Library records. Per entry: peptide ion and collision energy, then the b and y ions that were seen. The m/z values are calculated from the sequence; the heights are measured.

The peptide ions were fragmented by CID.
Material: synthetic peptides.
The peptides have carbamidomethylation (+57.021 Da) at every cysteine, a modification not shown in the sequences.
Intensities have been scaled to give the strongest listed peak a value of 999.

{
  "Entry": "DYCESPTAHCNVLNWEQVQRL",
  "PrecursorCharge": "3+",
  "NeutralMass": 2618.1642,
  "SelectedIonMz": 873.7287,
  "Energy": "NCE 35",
  "msms": [[258.169, 26, "y4^2+"], [279.098, 36, "b2"], [288.203, 257, "y2"], [322.198, 25, "y5^2+"], [416.262, 443, "y3"], [439.128, 230, "b3"], [479.759, 101, "y7^2+"], [515.330, 376, "y4"], [531.203, 60, "b9^2+"], [536.780, 101, "y8^2+"], [568.171, 130, "b4"], [593.322, 183, "y9^2+"], [611.219, 97, "b10^2+"], [643.389, 500, "y5"], [655.203, 370, "b5"], [668.240, 96, "b11^2+"], [717.774, 811, "b12^2+"], [752.256, 561, "b6"], [772.431, 825, "y6"], [774.316, 938, "b13^2+"], [831.338, 743, "b14^2+"], [848.423, 199, "y13^2+"], [853.303, 511, "b7"], [924.340, 697, "b8"], [924.377, 697, "b15^2+"], [934.465, 96, "y15^2+"], [958.510, 587, "y7"], [982.992, 999, "y16^2+"], [988.899, 246, "b16^2+"], [1026.508, 843, "y17^2+"], [1052.928, 233, "b17^2+"], [1061.399, 183, "b9"], [1072.553, 851, "y8"], [1091.029, 761, "y18^2+"], [1102.462, 563, "b18^2+"], [1166.491, 702, "b19^2+"], [1171.044, 846, "y19^2+"], [1185.637, 435, "y9"], [1221.430, 63, "b10"], [1244.542, 130, "b20^2+"], [1252.576, 15, "y20^2+"], [1284.706, 161, "y10"], [1335.473, 46, "b11"], [1398.749, 46, "y11"], [1434.541, 97, "b12"], [1547.625, 110, "b13"], [1661.668, 22, "b14"]]
}

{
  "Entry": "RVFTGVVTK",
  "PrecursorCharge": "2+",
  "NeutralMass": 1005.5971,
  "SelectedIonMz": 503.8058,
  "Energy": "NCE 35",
  "msms": [[147.113, 49, "y1"], [248.160, 374, "y2"], [252.163, 1, "y5^2+"], [256.177, 9, "b2"], [281.161, 2, "b5^2+"], [330.695, 21, "b6^2+"], [347.229, 139, "y3"], [376.221, 4, "y7^2+"], [380.229, 20, "b7^2+"], [403.245, 27, "b3"], [425.755, 2, "y8^2+"], [430.753, 202, "b8^2+"], [446.297, 14, "y4"], [504.293, 4, "b4"], [561.314, 121, "b5"], [604.366, 21, "y6"], [660.383, 604, "b6"], [751.435, 35, "y7"], [759.451, 999, "b7"], [850.503, 47, "y8"], [860.499, 368, "b8"]]
}

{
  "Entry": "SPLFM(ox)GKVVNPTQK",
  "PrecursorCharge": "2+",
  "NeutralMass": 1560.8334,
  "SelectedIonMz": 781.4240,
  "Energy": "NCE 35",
  "msms": [[275.171, 75, "y2"], [298.176, 144, "b3"], [376.219, 85, "y3"], [389.202, 46, "b7^2+"], [445.245, 201, "b4"], [457.277, 11, "y8^2+"], [473.272, 871, "y4"], [485.788, 31, "y9^2+"], [488.270, 38, "b9^2+"], [545.292, 40, "b10^2+"], [559.305, 117, "y10^2+"], [587.315, 787, "y5"], [592.280, 224, "b5"], [632.840, 777, "y11^2+"], [649.301, 147, "b6"], [686.383, 598, "y6"], [689.382, 543, "y12^2+"], [708.371, 805, "b13^2+"], [737.908, 260, "y13^2+"], [785.452, 141, "y7"], [876.465, 315, "b8"], [913.547, 169, "y8"], [970.568, 905, "y9"], [975.533, 659, "b9"], [1089.576, 999, "b10"], [1117.603, 474, "y10"], [1186.629, 45, "b11"], [1264.672, 323, "y11"], [1287.677, 278, "b12"], [1377.756, 46, "y12"], [1415.735, 172, "b13"]]
}

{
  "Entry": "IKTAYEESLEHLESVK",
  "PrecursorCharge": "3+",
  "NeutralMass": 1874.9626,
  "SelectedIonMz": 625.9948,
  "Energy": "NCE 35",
  "msms": [[207.639, 7, "b4^2+"], [242.186, 60, "b2"], [246.181, 11, "y2"], [288.174, 6, "y5^2+"], [289.171, 2, "b5^2+"], [333.213, 22, "y3"], [343.234, 20, "b3"], [356.703, 26, "y6^2+"], [414.271, 17, "b4"], [421.224, 9, "y7^2+"], [462.256, 19, "y4"], [477.766, 25, "y8^2+"], [518.271, 13, "b9^2+"], [521.282, 67, "y9^2+"], [575.340, 69, "y5"], [577.334, 24, "b5"], [582.793, 111, "b10^2+"], [585.804, 47, "y10^2+"], [650.325, 31, "y11^2+"], [651.322, 22, "b11^2+"], [706.377, 20, "b6"], [707.864, 13, "b12^2+"], [712.399, 66, "y6"], [731.857, 111, "y12^2+"], [767.375, 217, "y13^2+"], [815.902, 26, "b14^2+"], [817.899, 999, "y14^2+"], [835.420, 17, "b7"], [841.441, 39, "y7"], [865.436, 47, "b15^2+"], [881.947, 50, "y15^2+"], [922.452, 17, "b8"], [954.525, 19, "y8"], [1035.536, 6, "b9"], [1041.557, 16, "y9"], [1164.578, 11, "b10"], [1170.600, 7, "y10"], [1299.643, 5, "y11"], [1462.706, 4, "y12"]]
}

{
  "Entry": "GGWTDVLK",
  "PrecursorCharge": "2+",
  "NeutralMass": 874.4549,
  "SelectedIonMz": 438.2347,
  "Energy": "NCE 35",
  "msms": [[147.113, 51, "y1"], [260.197, 52, "y2"], [288.174, 2, "y5^2+"], [301.130, 156, "b3"], [359.265, 36, "y3"], [381.213, 999, "y6^2+"], [402.177, 93, "b4"], [409.724, 41, "y7^2+"], [474.292, 165, "y4"], [517.204, 20, "b5"], [575.340, 492, "y5"], [616.273, 49, "b6"], [729.357, 156, "b7"], [761.419, 111, "y6"]]
}

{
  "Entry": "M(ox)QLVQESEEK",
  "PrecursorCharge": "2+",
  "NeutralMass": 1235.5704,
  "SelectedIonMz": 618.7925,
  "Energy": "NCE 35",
  "msms": [[276.101, 344, "b2"], [276.155, 344, "y2"], [311.140, 1, "y5^2+"], [375.169, 6, "y6^2+"], [389.185, 488, "b3"], [405.198, 39, "y3"], [424.703, 21, "y7^2+"], [481.245, 5, "y8^2+"], [488.254, 306, "b4"], [492.230, 215, "y4"], [545.275, 13, "y9^2+"], [621.273, 1, "y5"], [745.355, 93, "b6"], [749.331, 742, "y6"], [832.387, 29, "b7"], [848.400, 999, "y7"], [961.430, 843, "b8"], [961.484, 843, "y8"], [1089.542, 30, "y9"], [1090.472, 69, "b9"]]
}

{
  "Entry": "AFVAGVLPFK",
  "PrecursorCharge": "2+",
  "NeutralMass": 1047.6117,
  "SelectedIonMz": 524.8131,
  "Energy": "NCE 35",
  "msms": [[147.113, 1, "y1"], [219.113, 390, "b2"], [294.181, 15, "y2"], [302.197, 1, "y5^2+"], [318.181, 499, "b3"], [330.708, 1, "y6^2+"], [366.226, 1, "y7^2+"], [389.218, 452, "b4"], [391.234, 446, "y3"], [415.760, 284, "y8^2+"], [446.240, 110, "b5"], [489.295, 25, "y9^2+"], [504.318, 395, "y4"], [545.308, 298, "b6"], [603.386, 130, "y5"], [658.392, 370, "b7"], [660.408, 999, "y6"], [731.445, 897, "y7"], [755.445, 15, "b8"], [830.513, 561, "y8"], [902.513, 49, "b9"], [977.582, 2, "y9"]]
}

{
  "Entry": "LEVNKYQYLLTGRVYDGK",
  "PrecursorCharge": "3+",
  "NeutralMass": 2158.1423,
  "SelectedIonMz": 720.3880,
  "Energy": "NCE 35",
  "msms": [[204.134, 18, "y2"], [243.134, 41, "b2"], [291.150, 1, "y5^2+"], [319.161, 9, "y3"], [342.202, 19, "b3"], [369.201, 4, "y6^2+"], [374.205, 6, "b6^2+"], [397.711, 6, "y7^2+"], [438.235, 8, "b7^2+"], [448.235, 14, "y8^2+"], [456.245, 19, "b4"], [482.225, 17, "y4"], [519.766, 12, "b8^2+"], [561.319, 14, "y10^2+"], [576.308, 14, "b9^2+"], [581.293, 17, "y5"], [584.340, 25, "b5"], [642.851, 33, "y11^2+"], [683.374, 53, "b11^2+"], [706.880, 75, "y12^2+"], [711.885, 34, "b12^2+"], [737.394, 16, "y6"], [747.404, 26, "b6"], [788.412, 123, "y13^2+"], [789.936, 53, "b13^2+"], [794.416, 60, "y7"], [839.470, 37, "b14^2+"], [852.459, 89, "y14^2+"], [875.462, 31, "b7"], [895.463, 98, "y8"], [909.481, 205, "y15^2+"], [921.001, 20, "b15^2+"], [959.015, 297, "y16^2+"], [978.515, 999, "b16^2+"], [1007.026, 39, "b17^2+"], [1008.547, 61, "y9"], [1023.536, 33, "y17^2+"], [1038.526, 28, "b8"], [1121.631, 14, "y10"], [1151.609, 22, "b9"], [1264.694, 10, "b10"], [1284.695, 12, "y11"], [1365.741, 3, "b11"], [1412.753, 3, "y12"], [1575.817, 2, "y13"]]
}

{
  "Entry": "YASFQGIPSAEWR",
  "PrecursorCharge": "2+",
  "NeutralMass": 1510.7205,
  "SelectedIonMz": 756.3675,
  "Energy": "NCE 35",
  "msms": [[235.108, 9, "b2"], [322.140, 13, "b3"], [361.198, 40, "y2"], [373.185, 3, "y6^2+"], [458.238, 3, "y8^2+"], [469.208, 13, "b4"], [490.241, 33, "y3"], [522.267, 5, "y9^2+"], [561.278, 13, "y4"], [595.801, 9, "y10^2+"], [597.267, 66, "b5"], [639.317, 45, "y11^2+"], [648.310, 20, "y5"], [654.288, 20, "b6"], [674.836, 5, "y12^2+"], [745.363, 999, "y6"], [767.372, 97, "b7"], [858.447, 46, "y7"], [864.425, 10, "b8"], [915.468, 227, "y8"], [951.457, 6, "b9"], [1022.494, 14, "b10"], [1043.527, 76, "y9"], [1151.537, 30, "b11"], [1190.595, 18, "y10"], [1277.627, 11, "y11"], [1337.616, 10, "b12"], [1348.664, 2, "y12"]]
}

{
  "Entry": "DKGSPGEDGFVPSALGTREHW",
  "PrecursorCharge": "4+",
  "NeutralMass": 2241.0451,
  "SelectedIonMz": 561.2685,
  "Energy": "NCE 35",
  "msms": [[171.582, 1, "y2^2+"], [194.595, 1, "b4^2+"], [205.097, 11, "y1"], [236.103, 2, "y3^2+"], [243.121, 1, "b5^2+"], [243.454, 1, "y5^3+"], [244.129, 11, "b2"], [262.461, 1, "y6^3+"], [271.632, 3, "b6^2+"], [300.156, 1, "y7^3+"], [301.151, 6, "b3"], [314.154, 2, "y4^2+"], [323.835, 2, "y8^3+"], [342.156, 6, "y2"], [364.677, 1, "y5^2+"], [388.183, 63, "b4"], [393.667, 33, "b8^2+"], [422.178, 26, "b9^2+"], [449.730, 6, "y7^2+"], [467.242, 12, "y12^3+"], [471.199, 5, "y3"], [485.235, 22, "b5"], [485.249, 22, "y8^2+"], [528.765, 15, "y9^2+"], [542.257, 21, "b6"], [545.246, 145, "b11^2+"], [567.606, 6, "y15^3+"], [577.291, 999, "y10^2+"], [586.613, 9, "y16^3+"], [591.292, 8, "b18^3+"], [593.772, 3, "b12^2+"], [626.825, 207, "y11^2+"], [627.300, 320, "y4"], [634.306, 17, "b19^3+"], [637.288, 5, "b13^2+"], [647.974, 8, "y18^3+"], [666.982, 21, "y19^3+"], [671.299, 69, "b7"], [700.359, 211, "y12^2+"], [728.870, 212, "y13^2+"], [729.349, 212, "b15^2+"], [757.860, 7, "b16^2+"], [785.369, 12, "y6"], [786.326, 201, "b8"], [786.384, 201, "y14^2+"], [808.384, 2, "b17^2+"], [843.348, 25, "b9"], [850.905, 2, "y15^2+"], [879.416, 3, "y16^2+"], [886.434, 1, "b18^2+"], [898.453, 4, "y7"], [969.490, 2, "y8"], [971.458, 1, "y18^2+"], [990.416, 38, "b10"], [999.969, 1, "y19^2+"], [1019.485, 1, "b20^2+"], [1056.522, 1, "y9"], [1089.485, 16, "b11"], [1153.575, 1, "y10"], [1252.643, 1, "y11"]]
}

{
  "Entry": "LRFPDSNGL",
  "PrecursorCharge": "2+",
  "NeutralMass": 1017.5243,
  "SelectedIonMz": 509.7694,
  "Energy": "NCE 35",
  "msms": [[189.123, 126, "y2"], [270.192, 407, "b2"], [303.166, 37, "y3"], [315.174, 58, "b5^2+"], [358.690, 14, "b6^2+"], [390.198, 80, "y4"], [415.711, 76, "b7^2+"], [417.261, 274, "b3"], [444.222, 999, "b8^2+"], [453.227, 132, "y8^2+"], [514.314, 8, "b4"], [602.278, 156, "y6"], [629.341, 243, "b5"], [716.373, 106, "b6"], [749.346, 371, "y7"], [830.416, 320, "b7"], [887.437, 404, "b8"], [905.448, 43, "y8"]]
}